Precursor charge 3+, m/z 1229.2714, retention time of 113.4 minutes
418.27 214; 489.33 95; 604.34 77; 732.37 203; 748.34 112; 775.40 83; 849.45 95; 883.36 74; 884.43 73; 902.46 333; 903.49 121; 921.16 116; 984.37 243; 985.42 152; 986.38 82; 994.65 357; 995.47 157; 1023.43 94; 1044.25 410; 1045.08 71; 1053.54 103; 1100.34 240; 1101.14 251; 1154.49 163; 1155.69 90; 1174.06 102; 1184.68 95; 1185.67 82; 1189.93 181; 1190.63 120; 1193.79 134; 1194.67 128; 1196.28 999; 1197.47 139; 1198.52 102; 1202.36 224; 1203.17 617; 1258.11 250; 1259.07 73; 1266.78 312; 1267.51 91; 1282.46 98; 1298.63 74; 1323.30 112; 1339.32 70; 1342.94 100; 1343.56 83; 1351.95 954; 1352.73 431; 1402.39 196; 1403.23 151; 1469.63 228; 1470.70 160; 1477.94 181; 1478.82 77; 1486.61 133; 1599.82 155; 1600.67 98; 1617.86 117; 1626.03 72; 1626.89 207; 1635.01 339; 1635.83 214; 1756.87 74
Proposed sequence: (+304.21)-LADQC(+47.98)TGLQGFLVFHSFGGGTGSGFTSLLMER (confidence 90%)
PTMs: a TMTpro tag on the N-terminus and trioxidation on C5; Elemental formula: C156[13C]7H250N40[15N]2O51S2; Calculated monoisotopic mass: 3684.7877 Da; Precursor error: +1.3 ppm; Matched intensity: 46%; Cleavages seen: 18 of 31; Neutral mass: 3684.792 Da
Annotation: b1 = 418.27, b2 = 489.33, b3 = 604.34, b4 = 732.37, y6 = 748.34, y7 = 849.45, b5 = 883.36, y18(2+) = 921.16, b6 = 984.37, b6 iso1 = 985.42, y19(2+) = 994.65, b7-H2O = 1023.43, y20(2+) = 1044.25, y9 = 1053.54, b8 = 1154.49, y22(2+) = 1174.06, y23(2+) = 1202.36, y24(2+) = 1266.78, b9 = 1282.46, y12 = 1298.63, y25(2+) = 1323.30, y26(2+) = 1351.95, y27(2+) = 1402.39, y28(2+) = 1477.94, b11 = 1486.61, b12 = 1599.82, b12 iso1 = 1600.67, y31(2+) = 1635.01

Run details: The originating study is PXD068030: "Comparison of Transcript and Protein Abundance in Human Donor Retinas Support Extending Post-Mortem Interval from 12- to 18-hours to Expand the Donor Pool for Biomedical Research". The sample under study is from Homo sapiens. Experimental condition: material: retina (macular punch inferior to fovea); mixed in multiplex: post-mortem interval 12 h and 18 h, 7 donors; fraction: high pH fraction 34% acetonitrile. The digest was prepared with trypsin. Mass spectrometer: Orbitrap Eclipse. Fragmentation method: CID. Fragments were measured at unit resolution, so match them within 0.5 m/z.